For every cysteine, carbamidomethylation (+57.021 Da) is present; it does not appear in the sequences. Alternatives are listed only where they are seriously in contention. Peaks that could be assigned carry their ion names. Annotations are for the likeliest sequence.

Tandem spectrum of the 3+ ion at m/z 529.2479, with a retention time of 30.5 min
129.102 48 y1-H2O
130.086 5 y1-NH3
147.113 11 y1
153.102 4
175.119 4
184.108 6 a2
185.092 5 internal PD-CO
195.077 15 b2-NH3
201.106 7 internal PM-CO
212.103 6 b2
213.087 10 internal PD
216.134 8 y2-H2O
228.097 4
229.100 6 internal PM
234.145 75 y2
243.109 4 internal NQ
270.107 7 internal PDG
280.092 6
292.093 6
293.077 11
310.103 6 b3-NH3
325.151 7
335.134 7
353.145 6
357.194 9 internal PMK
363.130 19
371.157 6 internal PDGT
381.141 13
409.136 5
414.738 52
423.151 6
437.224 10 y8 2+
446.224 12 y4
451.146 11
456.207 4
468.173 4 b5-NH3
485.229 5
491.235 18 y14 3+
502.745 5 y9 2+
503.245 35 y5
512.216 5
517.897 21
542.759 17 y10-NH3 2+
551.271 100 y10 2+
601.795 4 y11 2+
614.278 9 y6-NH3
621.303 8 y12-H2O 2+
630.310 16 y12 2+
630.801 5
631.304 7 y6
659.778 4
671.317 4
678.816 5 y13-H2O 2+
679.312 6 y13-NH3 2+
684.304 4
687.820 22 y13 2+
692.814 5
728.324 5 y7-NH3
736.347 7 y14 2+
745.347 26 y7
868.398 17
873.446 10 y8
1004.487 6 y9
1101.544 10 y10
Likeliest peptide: NPDGTPMKNQGPDSK
ID confidence: 0.99
Other possibilities: none
Matched intensity: 71% | Bond coverage: 13 of 14 | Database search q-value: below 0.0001 | Protein match: Outer membrane protein assembly factor BamA (opr86, Q9HXY4) | Organism: Pseudomonas aeruginosa | Observed mass: 1584.722 Da

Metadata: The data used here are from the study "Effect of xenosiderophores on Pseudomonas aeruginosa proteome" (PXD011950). The origin of the sample is Pseudomonas aeruginosa PAO1. Conditions of this sample: strain: PAO1; material: cell lysate; medium: iron-starvation medium. Cleaved with trypsin. The measurements were made on Q Exactive.